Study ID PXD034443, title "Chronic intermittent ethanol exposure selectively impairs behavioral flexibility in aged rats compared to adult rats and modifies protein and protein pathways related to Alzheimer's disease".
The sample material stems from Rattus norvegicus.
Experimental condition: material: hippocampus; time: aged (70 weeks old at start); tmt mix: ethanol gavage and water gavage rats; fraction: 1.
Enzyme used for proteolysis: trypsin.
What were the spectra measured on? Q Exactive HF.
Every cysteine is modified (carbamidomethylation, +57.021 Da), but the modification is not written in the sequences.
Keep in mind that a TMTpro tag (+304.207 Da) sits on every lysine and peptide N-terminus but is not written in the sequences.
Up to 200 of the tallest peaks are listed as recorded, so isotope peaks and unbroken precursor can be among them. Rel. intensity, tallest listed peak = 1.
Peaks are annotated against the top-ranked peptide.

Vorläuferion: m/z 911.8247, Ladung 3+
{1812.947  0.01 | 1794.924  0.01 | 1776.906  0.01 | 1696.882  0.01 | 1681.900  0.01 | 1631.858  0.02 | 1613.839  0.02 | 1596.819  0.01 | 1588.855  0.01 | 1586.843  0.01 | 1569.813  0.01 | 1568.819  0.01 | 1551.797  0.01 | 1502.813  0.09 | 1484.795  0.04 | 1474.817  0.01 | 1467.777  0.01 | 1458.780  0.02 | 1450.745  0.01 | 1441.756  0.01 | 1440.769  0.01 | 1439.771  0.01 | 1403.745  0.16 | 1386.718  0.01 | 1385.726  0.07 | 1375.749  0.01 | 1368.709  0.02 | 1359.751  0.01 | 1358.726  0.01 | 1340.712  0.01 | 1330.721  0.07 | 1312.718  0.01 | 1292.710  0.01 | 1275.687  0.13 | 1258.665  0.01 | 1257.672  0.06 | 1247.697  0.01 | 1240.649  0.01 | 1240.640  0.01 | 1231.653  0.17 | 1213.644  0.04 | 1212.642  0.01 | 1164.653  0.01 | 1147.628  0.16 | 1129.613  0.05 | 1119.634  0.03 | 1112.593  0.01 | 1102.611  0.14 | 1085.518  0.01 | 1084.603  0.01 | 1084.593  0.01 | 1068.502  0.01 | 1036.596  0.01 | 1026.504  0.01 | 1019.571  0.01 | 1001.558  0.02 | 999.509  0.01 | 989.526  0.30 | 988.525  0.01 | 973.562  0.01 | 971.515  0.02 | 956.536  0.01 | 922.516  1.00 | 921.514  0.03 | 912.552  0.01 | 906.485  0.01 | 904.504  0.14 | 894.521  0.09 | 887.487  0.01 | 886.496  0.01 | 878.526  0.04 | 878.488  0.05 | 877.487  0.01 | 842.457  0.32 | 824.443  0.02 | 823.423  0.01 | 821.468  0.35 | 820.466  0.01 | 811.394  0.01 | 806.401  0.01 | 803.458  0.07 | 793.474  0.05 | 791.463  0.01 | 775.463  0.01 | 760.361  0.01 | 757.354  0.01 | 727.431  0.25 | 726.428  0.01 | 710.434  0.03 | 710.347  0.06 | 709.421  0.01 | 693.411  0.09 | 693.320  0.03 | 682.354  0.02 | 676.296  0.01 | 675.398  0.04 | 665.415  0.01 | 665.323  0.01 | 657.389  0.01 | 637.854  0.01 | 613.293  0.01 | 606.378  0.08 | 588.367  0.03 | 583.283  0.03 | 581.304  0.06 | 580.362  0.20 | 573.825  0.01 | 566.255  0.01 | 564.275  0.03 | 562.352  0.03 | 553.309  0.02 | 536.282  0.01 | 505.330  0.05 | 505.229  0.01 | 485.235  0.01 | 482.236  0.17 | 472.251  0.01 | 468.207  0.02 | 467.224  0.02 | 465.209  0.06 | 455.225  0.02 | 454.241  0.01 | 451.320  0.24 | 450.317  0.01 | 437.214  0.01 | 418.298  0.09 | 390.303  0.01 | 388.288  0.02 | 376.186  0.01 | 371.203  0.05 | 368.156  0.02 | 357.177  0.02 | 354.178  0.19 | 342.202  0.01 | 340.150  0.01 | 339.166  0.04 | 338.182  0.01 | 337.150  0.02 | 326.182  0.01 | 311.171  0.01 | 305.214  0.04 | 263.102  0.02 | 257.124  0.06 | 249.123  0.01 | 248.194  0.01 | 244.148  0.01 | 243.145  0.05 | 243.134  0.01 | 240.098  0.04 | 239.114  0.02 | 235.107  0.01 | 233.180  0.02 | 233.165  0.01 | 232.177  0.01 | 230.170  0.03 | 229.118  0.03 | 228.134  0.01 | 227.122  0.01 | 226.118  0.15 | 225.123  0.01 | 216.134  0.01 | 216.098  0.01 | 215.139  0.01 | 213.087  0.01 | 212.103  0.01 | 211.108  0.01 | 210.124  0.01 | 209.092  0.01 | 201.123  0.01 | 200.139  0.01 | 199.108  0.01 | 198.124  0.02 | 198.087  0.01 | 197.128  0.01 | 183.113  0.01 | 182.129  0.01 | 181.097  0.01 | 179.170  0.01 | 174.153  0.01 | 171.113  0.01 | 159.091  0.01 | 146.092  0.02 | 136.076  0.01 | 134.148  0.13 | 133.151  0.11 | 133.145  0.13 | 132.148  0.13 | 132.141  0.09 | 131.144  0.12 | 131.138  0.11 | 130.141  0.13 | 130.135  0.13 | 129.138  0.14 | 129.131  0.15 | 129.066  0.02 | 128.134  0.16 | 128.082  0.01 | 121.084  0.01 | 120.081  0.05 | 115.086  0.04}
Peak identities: 922.516 b6, 821.468 b5, 842.457 y4, 989.526 y5, 727.431 y3, 451.320 y1, 580.362 y2, 354.178 PQQ internal, 1231.653 y7, 482.236 PQQQ internal, 1403.745 b10, 1147.628 b8, 128.134 reporter ion, 226.118 PQ internal, 129.131 reporter ion, 904.504 b6-H2O, 129.138 reporter ion, 1102.611 y6, 133.145 reporter ion, 130.135 reporter ion, 134.148 reporter ion, 1275.687 b9, 132.148 reporter ion, 130.141 reporter ion, 131.144 reporter ion, 133.151 reporter ion, 131.138 reporter ion, 418.298 b1, 1502.813 b11, 894.521 a6, 132.141 reporter ion, 693.411 b4, 606.378 b3, 803.458 b5-H2O, 1330.721 y8, 1385.726 b10-H2O, 710.347 PQQQVE internal, 257.124 QQ internal, 1257.672 b9-H2O, 581.304 PQQQV internal, 505.330 b2, 120.081 immonium F, 793.474 a5, 1129.613 b8-H2O, 1213.644 y7-H2O, 339.166 QVE-H2O internal, 1484.795 b11-H2O, 305.214 tag ion, 675.398 b4-H2O, 229.118 VE internal, 562.352 y2-H2O, 1119.634 a8, 588.367 b3-H2O, 357.177 QVE internal, 824.443 y4-H2O, 1458.780 y9, 198.124 PQ-CO internal, 1001.558 b7-H2O, 971.515 y5-H2O, 263.102 FD internal, 455.225 QTPQ internal, 1613.839 b12-H2O, 1631.858 b12, 390.303 a1, 1019.571 b7, 376.186 LFD internal, 215.139 EL-CO internal, 228.134 QV internal, 200.139 QV-CO internal, 485.235 QQVE internal, 243.134 EL internal, 1441.756 y9-NH3, 665.415 a4, 1247.697 a9, 1084.603 y6-H2O, 342.202 VEL internal, 1569.813 y10-NH3, 227.122 PQ internal isotope, 235.107 FD-CO internal, 1258.665 b9-H2O isotope, 906.485 y12 2+, 1568.819 y10-H2O, 505.229 ELFD internal, 211.108 VE-H2O internal, 1794.924 y12-NH3, 201.123 VE-CO internal, 1586.843 y10, 709.421 y3-H2O, 181.097 TP-H2O internal, 216.098 SQ internal, 1386.718 b10-H2O isotope, 1312.718 y8-H2O, 1474.817 a11, 225.123 EL-H2O internal, 198.087 SQ-H2O internal, 1375.749 a10, 171.113 TP-CO internal, 199.108 TP internal, 121.084 immonium F isotope, 1696.882 y11-H2O
Sequence: LSTSQTPQQQVELFDFEK [99%]
Mass error: +0.2 ppm | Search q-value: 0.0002 | Taxon: Rattus norvegicus | Precursor neutral mass: 2732.452 Da